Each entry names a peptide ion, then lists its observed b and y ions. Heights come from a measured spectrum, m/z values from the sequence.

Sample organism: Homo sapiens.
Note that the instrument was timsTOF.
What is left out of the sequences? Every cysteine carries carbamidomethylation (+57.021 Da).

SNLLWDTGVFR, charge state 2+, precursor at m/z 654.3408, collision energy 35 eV
202.08 50 b2
315.17 45 b3
421.26 31 y3
428.25 68 b4
478.28 37 y4
579.32 100 y5
614.33 47 b5
694.35 97 y6
830.40 6 b7
880.43 85 y7
993.52 76 y8
1106.60 10 y9

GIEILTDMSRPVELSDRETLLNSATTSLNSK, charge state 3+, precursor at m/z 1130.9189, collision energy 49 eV
234.14 76 y2
300.16 91 b3
348.19 82 y3
413.24 88 b4
548.30 60 y5
649.35 52 y6
721.37 83 b13++
750.40 9 y7
817.94 65 y15++
873.44 44 b8
908.47 60 y9
975.51 29 y18++
1021.51 35 b18++
1022.51 67 y10
1116.57 100 b10
1135.60 23 y11
1185.12 45 b21++
1242.14 41 b22++
1554.82 44 b14

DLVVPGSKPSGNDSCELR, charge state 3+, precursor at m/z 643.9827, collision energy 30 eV
229.12 40 b2
328.19 72 b3
427.26 28 b4
567.75 50 y10++
577.28 50 y4
664.31 57 y5
675.31 54 y12++
703.82 43 y13++
752.35 100 y14++
779.34 60 y6
801.88 49 y15++
851.41 36 y16++
1037.43 22 y9
1134.48 29 y10

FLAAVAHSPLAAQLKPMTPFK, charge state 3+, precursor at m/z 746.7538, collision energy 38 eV
332.20 58 b3
391.23 51 y3
403.23 81 b4
492.28 17 y4
502.30 71 b5
539.81 71 b11++
573.34 48 b6
616.35 14 y11++
639.35 77 b13++
710.40 49 b7
720.37 26 y6
721.42 53 y13++
764.93 100 y14++
797.43 45 b8
808.47 54 b16++
833.46 94 y15++
848.47 42 y7
868.98 53 y16++
894.48 59 b9
918.51 80 y17++
954.03 47 y18++
961.55 40 y8
989.55 99 y19++
1007.57 26 b10
1046.09 37 y20++
1046.57 38 b20++
1078.60 50 b11
1089.61 39 y9
1160.65 81 y10
1441.82 37 y13

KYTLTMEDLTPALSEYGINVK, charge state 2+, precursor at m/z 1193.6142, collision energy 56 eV
360.22 95 y3
393.21 100 b3
693.39 38 y6
822.44 43 y7
909.47 9 y8
982.46 50 b8
1095.54 44 b9
1190.64 37 y11
1196.59 44 b10
1291.69 50 y12

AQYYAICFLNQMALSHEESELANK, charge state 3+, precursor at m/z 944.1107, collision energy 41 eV
332.19 88 y3
363.17 63 b3
445.28 56 y4
526.23 75 b4
574.32 57 y5
597.27 60 b5
661.35 77 y6
710.35 60 b6
850.90 69 y15++
870.38 9 b7
980.98 90 y17++
1060.99 100 y18++
1117.53 58 y19++
1143.53 56 y10
1153.05 89 y20++
1234.58 26 y21++

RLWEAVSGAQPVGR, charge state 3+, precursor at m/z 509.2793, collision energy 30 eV
331.21 46 y3
428.26 74 y4
456.27 33 b3
556.32 55 y5
585.31 31 b4
627.36 97 y6
656.35 98 b5
684.38 49 y7
685.36 59 y13++
755.42 100 b6
771.41 61 y8
842.45 77 b7
899.47 74 b8
970.51 36 b9
1098.57 47 b10

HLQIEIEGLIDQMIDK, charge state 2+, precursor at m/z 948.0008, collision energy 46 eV
251.15 54 b2
375.22 55 y3
379.21 47 b3
492.29 100 b4
634.32 47 y5
734.42 39 b6
749.35 29 y6
863.46 38 b7
1032.54 49 y9
1033.57 16 b9
1146.65 30 b10
1161.58 56 y10
1261.68 50 b11
1389.74 25 b12
1520.78 49 b13

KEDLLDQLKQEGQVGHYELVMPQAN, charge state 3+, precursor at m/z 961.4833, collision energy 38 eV
332.16 36 y3
429.21 71 y4
560.25 40 y5
670.86 60 b11++
714.37 53 b6
743.36 72 y13++
763.40 41 b13++
812.93 100 b14++
955.51 40 b8
964.47 8 y17++
1112.57 44 b19++
1142.55 46 y20++
1162.10 39 b20++
1227.62 58 b21++
1340.18 100 b23++
1525.79 38 b13

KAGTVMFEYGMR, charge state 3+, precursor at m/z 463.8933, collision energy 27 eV
358.21 27 b4
363.18 100 y3
457.28 33 b5
514.25 79 b9++
526.24 65 y4
588.32 44 b6
655.29 35 y5
735.39 54 b7
802.36 20 y6
864.43 35 b8
933.40 31 y7

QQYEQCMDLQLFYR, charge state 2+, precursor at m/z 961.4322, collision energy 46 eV
257.12 28 b2
338.18 100 y2
485.25 35 y3
549.23 23 b4
598.33 35 y4
677.29 20 b5
726.39 63 y5
837.32 32 b6
839.48 16 y6
954.50 44 y7
968.36 37 b7
1085.54 10 y8
1196.47 12 b9
1245.58 12 y9